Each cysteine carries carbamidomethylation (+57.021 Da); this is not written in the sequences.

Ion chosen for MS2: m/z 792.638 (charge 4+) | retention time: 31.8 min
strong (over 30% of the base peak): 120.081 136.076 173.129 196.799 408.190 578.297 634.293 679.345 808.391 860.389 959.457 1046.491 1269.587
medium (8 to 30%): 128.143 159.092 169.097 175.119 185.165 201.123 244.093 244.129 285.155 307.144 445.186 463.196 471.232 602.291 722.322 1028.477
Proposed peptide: RAENYPEVSIDQVGQVLTCSLETGLTCK (prob. 0.90)
Modified residues: only the fixed ones
Molecular formula: C133H219N37O48S2
Calculated monoisotopic mass: 3166.5275 Da
Intensity explained: 70%
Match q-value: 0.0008
Species: Homo sapiens
Observed mass: 3166.523 Da
Peptide ends: one end was not made by the enzyme
Stretches of unproven order: R1-N4, P6-E7, I10-L17, T18-L21, G24-L25, C27-K28
Peak assignments:
ion	m/z
y(2)	307.144
y(3)	408.190
y(5)	578.297
y(6)	679.345
y(7)	808.391
y(11)	1269.587
b(4)	471.232
b(5)	634.293
b(7)	860.389
b(8)	959.457
b(9)	1046.491
b(9)-H2O	1028.477
internal SI-CO	173.129
internal SI	201.123
internal EN	244.093
internal QVG	285.155
immonium Y	136.076

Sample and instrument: Organism: Homo sapiens. The study asks whether elexacaftor/tezacaftor/ivacaftor (ETI) modulator therapy shifts the cystic fibrosis sputum proteome toward health. Sputum from people with cystic fibrosis was sampled before and after starting ETI and compared with sputum from healthy volunteers and with repeat samples from patients not eligible for ETI, using label-free proteomics. Experimental condition: material: sputum. For digestion, trypsin was used. Spectra were acquired on Q Exactive HF.